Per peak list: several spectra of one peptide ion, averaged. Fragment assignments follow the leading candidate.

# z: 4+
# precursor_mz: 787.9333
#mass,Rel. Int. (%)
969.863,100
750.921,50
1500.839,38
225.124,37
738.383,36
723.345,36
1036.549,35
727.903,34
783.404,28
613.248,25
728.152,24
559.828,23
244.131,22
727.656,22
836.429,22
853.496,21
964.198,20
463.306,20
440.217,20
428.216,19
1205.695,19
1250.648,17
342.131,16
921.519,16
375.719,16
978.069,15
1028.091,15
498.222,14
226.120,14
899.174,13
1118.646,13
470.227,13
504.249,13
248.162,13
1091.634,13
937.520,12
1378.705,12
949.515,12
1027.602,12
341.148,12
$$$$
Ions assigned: 248.16 y2 +TK, 853.50 y7, 1118.65 y9 +HK, 559.83 y9++, 1500.84 y13, 750.92 y13++, 921.52 y16++ +NKV, 978.07 y17++ +L, 1027.60 y18++ +V, 1091.63 y19++ +Q, 1205.70 y21++ +DI, 899.17 y24+++ +EGV, 937.52 y25+++ +D, 969.86 y26+++ +P, 727.66 y26++++, 225.12 b2-NH3, 226.12 internal-QP, 341.15 internal-QPD, 342.13 internal-PDE, 498.22 internal-PDEGV, 613.25 internal-PDEGVD, 727.90 y26++++ 13C, 728.15 y26++++ 13C2, 1028.09 y18++ 13C
Matches:
1. LQPDEGVDIQVLNKVPGLDHKHNLQITK	good, 90%
PTMs: none; Matched intensity: 63%; Backbone bonds with an ion: 12 of 27; Source protein: Glucose-6-phosphate 1-dehydrogenase (zwf, P0AC53); Protein positions: 376-403

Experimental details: The sample derives from Escherichia coli. The technique used to fragment the peptides was HCD.